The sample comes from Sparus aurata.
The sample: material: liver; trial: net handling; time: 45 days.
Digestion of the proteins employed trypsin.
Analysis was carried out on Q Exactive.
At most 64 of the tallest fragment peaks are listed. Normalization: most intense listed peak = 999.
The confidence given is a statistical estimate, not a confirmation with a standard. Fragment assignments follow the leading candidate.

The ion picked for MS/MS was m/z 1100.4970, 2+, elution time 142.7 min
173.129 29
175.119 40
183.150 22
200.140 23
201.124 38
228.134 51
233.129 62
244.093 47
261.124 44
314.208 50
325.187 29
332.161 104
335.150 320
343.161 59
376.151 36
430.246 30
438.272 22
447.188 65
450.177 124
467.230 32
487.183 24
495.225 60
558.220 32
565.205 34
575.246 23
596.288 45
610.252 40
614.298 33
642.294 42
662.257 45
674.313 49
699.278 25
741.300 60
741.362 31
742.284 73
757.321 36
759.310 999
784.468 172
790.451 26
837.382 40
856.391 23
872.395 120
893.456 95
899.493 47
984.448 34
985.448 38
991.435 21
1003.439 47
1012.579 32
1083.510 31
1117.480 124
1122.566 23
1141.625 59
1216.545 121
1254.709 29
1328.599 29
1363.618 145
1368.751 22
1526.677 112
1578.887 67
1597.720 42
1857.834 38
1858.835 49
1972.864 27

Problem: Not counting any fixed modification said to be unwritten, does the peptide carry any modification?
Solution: Yes, this peptide carries carbamidomethylation on C17.

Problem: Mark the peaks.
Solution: y1 +R (175.119), y2 +C[+57.0215] (335.150), y3 +D (450.177), y4 +D (565.205), y5 +P (662.257), y6 +P (759.310), y7 +L (872.395), y8 +M (1003.439), y9 +N (1117.480), y10 +V (1216.545), y11 +F (1363.618), y12 +Y (1526.677), y13 +A (1597.720), y15 +PY (1857.834), y16 +D (1972.864), b2 +VQ (228.134), b3 +D (343.161), b6 +PYA (674.313), b7 +Y (837.382), b8 +F (984.448), b9 +V (1083.510), b11 +NM (1328.599), y6-H2O (741.300), y6-NH3 (742.284), a2 (200.140), int. PY-CO (233.129), int. QD (244.093), int. PY (261.124), int. PYA (332.161), int. DPY (376.151), int. DPYA (447.188), int. PYAY (495.225), int. PYAYF (642.294), int. PYAYFV (741.362), b8 iso1 (985.448), y15 iso1 (1858.835)

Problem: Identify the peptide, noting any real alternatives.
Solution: {"VQDPYAYFVNMLPPDDC[+57.0215]R": "99%"}

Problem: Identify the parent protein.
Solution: Cofilin 1 (CFL1, A0A671TTS1), residues 119 to 136.

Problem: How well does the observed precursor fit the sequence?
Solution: From the calculated m/z, 1100.4955, an error of +1.3 ppm follows.